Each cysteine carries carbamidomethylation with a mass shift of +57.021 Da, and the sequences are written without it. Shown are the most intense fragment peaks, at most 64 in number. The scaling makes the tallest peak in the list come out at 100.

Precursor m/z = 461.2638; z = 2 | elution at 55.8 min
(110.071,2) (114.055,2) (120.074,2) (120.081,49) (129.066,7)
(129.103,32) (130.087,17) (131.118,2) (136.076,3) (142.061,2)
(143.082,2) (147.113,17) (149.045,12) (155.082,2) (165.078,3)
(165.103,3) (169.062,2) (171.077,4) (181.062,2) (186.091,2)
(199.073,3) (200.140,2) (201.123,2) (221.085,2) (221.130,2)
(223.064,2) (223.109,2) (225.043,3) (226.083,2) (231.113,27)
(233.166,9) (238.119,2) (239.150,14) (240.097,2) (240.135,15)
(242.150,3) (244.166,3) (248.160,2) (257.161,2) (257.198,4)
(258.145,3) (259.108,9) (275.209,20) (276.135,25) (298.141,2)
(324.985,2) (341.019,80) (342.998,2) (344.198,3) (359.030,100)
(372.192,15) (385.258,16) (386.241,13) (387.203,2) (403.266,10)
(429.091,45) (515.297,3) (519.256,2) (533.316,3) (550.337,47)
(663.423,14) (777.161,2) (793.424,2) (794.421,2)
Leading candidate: [-17.0265]-QFLFQKK
Conf.: 99%
PTMs: cyclisation to pyroglutamate on the N-terminus
Organism: Homo sapiens
Order taken from the database: Q1-F2
Peaks accounted for: 147.113 -> y1 | 275.209 -> y2 | 403.266 -> y3 | 550.337 -> y4 | 663.423 -> y5 | 259.108 -> b2 | 372.192 -> b3 | 519.256 -> b4 | 129.103 -> y1-H2O | 130.087 -> y1-NH3 | 257.198 -> y2-H2O | 385.258 -> y3-H2O | 386.241 -> y3-NH3 | 533.316 -> y4-NH3 | 231.113 -> a2 | 344.198 -> a3 | 120.081 -> imm F

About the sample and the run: This one is from Homo sapiens. Proteins were proteolysed with trypsin. Fragmentation: HCD.